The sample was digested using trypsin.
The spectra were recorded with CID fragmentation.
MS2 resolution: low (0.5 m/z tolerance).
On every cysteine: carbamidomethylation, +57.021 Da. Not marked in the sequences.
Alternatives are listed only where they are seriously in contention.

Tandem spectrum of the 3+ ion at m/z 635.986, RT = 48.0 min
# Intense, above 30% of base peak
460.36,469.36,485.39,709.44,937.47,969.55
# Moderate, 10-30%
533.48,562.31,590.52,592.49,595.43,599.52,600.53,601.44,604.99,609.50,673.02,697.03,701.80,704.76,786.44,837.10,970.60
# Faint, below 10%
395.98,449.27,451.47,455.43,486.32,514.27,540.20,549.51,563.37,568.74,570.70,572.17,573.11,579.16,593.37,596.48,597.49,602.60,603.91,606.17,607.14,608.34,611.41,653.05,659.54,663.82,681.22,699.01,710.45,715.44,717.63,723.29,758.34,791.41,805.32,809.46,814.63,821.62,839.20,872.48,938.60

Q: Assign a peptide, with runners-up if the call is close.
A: TQHFPPTQPYFITNSK
Est. probability: 0.99

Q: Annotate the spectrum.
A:
449.27	y4
460.36	b8-H2O++
469.36	b8++
485.39	y8++
514.27	b4
549.51	y9++
562.31	y5
599.52	b10++
611.41	b5
663.82	b11-H2O++
673.02	b11++
697.03	y12++
709.44	y6
710.45	y6 M+1
791.41	b7-H2O
809.46	b7
837.10	b14++
839.20	y14++
872.48	y7
937.47	b8
938.60	b8 M+1
969.55	y8
970.60	y8 M+1

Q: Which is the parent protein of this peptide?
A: Protein shisa-9 (Shisa9, Q9CZN4, Mus musculus), residues 404 to 419 (not unique: other genes encoding it, 1).

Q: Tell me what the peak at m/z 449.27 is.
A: At m/z 449.27 the ion is y4, which denotes the last 4 residues (TNSK), charge 1+.

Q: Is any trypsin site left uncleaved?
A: The peptide contains none.

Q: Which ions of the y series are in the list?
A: y4, y5, y6, y7, y8, y9, y12 and y14.